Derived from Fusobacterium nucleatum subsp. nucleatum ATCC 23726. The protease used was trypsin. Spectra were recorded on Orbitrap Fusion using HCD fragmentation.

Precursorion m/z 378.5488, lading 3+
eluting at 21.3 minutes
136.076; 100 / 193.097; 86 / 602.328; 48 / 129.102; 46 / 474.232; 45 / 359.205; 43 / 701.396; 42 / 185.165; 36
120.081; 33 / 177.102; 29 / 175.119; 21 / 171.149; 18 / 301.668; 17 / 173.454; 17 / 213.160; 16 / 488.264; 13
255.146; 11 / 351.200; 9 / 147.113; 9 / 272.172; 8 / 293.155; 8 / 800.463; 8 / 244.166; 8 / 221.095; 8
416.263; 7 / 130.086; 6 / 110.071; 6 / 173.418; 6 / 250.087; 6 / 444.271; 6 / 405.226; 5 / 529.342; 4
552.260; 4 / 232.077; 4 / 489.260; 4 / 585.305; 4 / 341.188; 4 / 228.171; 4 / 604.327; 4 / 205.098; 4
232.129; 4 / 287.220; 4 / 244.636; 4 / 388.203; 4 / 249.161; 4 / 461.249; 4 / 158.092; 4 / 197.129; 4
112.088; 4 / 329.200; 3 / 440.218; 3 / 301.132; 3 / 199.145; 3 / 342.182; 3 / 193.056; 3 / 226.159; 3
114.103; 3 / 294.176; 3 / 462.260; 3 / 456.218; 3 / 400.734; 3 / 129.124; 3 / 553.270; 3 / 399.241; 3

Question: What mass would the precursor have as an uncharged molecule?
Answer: 1132.625 Da, the result of (m/z minus 1.00728) times 3.

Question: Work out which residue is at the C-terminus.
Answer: Arginine (R).

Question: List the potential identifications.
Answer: GYIVVKDSPR
Confidence in the match: confident, 99%

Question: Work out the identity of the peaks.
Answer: 136.076 is Imm-Y; 193.097 is a2; 602.328 is y5; 474.232 is y4; 359.205 is y3; 701.396 is y6; 185.165 is int IV-CO; 175.119 is y1; 171.149 is int VV-CO; 301.668 is y5²⁺; 213.160 is int IV; 255.146 is y2-NH3; 351.200 is y6²⁺; 272.172 is y2; 293.155 is y5-NH3²⁺; 800.463 is y7; 221.095 is b2; 585.305 is y5-NH3; 228.171 is int VK; 158.092 is y1-NH3; 112.088 is Imm-R-NH3; 199.145 is int VV; 342.182 is y3-NH3; 456.218 is y4-H2O; 400.734 is y7²⁺

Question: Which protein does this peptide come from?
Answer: UDP-3-O-acylglucosamine N-acyltransferase (lpxD, Q8R6D9), residues 72 to 81.